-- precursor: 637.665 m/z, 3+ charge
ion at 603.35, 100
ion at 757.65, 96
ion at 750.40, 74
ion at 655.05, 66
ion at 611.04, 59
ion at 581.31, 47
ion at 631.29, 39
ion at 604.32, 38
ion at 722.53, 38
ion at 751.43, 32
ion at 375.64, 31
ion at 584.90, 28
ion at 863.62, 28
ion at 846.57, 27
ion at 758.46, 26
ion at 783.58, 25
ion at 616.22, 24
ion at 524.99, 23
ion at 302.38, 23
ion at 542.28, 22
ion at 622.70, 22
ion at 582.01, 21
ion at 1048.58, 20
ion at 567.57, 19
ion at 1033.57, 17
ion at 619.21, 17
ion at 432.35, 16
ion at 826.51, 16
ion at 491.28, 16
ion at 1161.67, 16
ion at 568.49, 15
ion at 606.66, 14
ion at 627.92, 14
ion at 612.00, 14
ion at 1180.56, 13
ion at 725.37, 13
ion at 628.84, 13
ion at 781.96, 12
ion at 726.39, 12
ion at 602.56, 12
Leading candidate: AKFPDGEFGVIFPIMSR, probability 0.90
Chemical formula: C90H135N21O23S | Share of listed intensity explained: 49% | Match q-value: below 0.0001 | Neutral mass: 1909.973 Da | Order not fixed by the main ion series: A1-G6, E7-V10, P13-R17
Matched peaks: {"302.38": "y5++", "375.64": "y6++", "432.35": "y7++", "524.99": "b10++", "542.28": "b5-NH3", "581.31": "b11++", "603.35": "y5", "604.32": "y5 isotope", "616.22": "b6", "655.05": "b12++", "725.37": "y13-H2O++", "750.40": "y6", "751.43": "y6 isotope", "863.62": "y7", "1048.58": "b10", "1161.67": "b11"}

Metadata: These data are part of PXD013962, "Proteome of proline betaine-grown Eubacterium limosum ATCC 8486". Source organism: Eubacterium limosum. Experimental condition: strain: ATCC 8486; material: cells; medium: defined medium with 50 mM proline betaine; treatment: growth substrate proline betaine. Peptides were generated by digestion with trypsin. Instrument of acquisition: Orbitrap Fusion. Fragment m/z values are accurate only to about 0.5.